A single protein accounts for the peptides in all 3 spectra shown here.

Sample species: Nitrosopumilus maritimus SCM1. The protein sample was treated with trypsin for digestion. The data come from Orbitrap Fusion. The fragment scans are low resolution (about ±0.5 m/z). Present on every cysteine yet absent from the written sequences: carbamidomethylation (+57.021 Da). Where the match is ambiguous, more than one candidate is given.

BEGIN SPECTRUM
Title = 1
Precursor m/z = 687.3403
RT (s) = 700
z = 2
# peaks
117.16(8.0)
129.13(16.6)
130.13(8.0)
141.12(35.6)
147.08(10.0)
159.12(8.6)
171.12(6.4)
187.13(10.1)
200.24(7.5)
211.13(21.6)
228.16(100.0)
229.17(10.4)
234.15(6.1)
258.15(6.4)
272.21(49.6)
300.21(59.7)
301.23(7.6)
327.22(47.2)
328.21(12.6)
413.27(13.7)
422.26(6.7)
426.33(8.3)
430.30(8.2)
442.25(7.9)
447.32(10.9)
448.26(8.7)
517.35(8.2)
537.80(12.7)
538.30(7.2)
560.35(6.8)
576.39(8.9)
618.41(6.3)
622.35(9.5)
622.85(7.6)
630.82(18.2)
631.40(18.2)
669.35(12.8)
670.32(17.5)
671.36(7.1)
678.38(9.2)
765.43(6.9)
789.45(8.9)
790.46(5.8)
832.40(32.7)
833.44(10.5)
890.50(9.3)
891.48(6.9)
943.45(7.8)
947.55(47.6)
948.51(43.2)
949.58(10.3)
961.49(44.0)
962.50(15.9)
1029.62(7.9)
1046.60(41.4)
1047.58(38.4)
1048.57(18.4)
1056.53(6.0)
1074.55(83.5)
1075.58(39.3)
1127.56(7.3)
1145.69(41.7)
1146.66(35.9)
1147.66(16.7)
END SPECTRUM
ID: IWLEGSHESSTK (prob. 0.99)
Peak assignments: {"129.13": "y1-H2O", "147.08": "y1", "159.12": "W immonium", "272.21": "a2", "300.21": "b2", "413.27": "b3", "422.26": "y4", "537.80": "y10^2", "630.82": "y11^2", "670.32": "y6-H2O", "678.38": "p-H2O^2", "832.40": "y8", "833.44": "y8 isotope", "943.45": "y9-H2O", "961.49": "y9", "962.50": "y9 isotope", "1056.53": "y10-H2O", "1074.55": "y10", "1075.58": "y10 isotope"}

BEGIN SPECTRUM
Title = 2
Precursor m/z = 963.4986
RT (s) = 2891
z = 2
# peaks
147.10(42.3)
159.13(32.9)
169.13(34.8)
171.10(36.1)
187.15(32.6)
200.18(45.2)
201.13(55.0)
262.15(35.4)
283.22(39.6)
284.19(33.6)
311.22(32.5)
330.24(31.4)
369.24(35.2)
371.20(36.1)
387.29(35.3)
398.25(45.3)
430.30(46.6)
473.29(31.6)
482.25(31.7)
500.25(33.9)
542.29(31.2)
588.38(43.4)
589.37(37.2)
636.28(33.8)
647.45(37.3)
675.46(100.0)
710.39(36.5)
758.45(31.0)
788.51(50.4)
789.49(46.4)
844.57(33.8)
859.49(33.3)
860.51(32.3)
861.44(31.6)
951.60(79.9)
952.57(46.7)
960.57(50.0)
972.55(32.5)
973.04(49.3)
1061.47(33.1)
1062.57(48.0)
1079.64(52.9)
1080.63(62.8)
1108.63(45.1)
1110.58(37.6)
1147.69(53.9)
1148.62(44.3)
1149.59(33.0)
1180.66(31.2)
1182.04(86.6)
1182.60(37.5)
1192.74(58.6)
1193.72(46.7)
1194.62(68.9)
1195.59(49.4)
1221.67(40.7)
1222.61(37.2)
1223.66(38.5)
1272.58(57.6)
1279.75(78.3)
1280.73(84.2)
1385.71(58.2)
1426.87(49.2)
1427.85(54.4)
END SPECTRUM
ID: GLAEEFSLQYLSGGDVLK (prob. 0.99)
Peak assignments: {"147.10": "y1", "171.10": "b2", "371.20": "b4", "482.25": "b5-H2O", "500.25": "b5", "588.38": "y6", "647.45": "b6", "675.46": "y7", "788.51": "y8", "951.60": "y9", "952.57": "y9 isotope", "1079.64": "y10", "1192.74": "y11", "1193.72": "y11 isotope", "1279.75": "y12", "1426.87": "y13", "1427.85": "y13 isotope"}

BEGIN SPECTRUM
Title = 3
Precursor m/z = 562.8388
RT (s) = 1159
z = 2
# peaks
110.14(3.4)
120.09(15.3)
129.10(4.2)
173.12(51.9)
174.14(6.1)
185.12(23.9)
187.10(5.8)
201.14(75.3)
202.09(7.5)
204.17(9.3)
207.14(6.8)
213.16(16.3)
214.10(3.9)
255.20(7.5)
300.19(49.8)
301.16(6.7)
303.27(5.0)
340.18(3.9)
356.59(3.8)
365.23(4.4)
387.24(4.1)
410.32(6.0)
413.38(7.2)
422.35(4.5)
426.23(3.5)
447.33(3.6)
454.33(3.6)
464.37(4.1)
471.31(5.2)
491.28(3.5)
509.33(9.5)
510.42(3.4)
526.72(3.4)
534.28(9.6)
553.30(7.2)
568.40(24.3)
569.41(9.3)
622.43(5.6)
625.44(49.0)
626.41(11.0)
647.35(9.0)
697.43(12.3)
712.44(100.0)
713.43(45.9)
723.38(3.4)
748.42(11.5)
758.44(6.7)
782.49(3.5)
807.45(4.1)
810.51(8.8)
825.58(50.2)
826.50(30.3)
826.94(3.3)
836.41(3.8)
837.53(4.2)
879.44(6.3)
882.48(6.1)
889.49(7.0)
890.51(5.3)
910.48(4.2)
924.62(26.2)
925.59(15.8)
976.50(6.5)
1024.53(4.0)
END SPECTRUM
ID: SIVISGPPAVGK (prob. 0.99)
Peak assignments: {"129.10": "y1-H2O", "173.12": "a2", "187.10": "y2-NH3", "201.14": "b2", "204.17": "y2", "300.19": "b3", "303.27": "y3", "471.31": "y5", "568.40": "y6", "569.41": "y6 isotope", "625.44": "y7", "626.41": "y7 isotope", "712.44": "y8", "713.43": "y8 isotope", "807.45": "y9-H2O", "825.58": "y9", "826.50": "y9 isotope", "924.62": "y10", "925.59": "y10 isotope"}

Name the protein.
Cytidylate kinase (cmk, A9A5A2).

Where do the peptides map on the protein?
SIVISGPPAVGK (4-15), GLAEEFSLQYLSGGDVLK (21-38), IWLEGSHESSTK (106-117).

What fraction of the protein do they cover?
Covered residues: 42/186 (23%).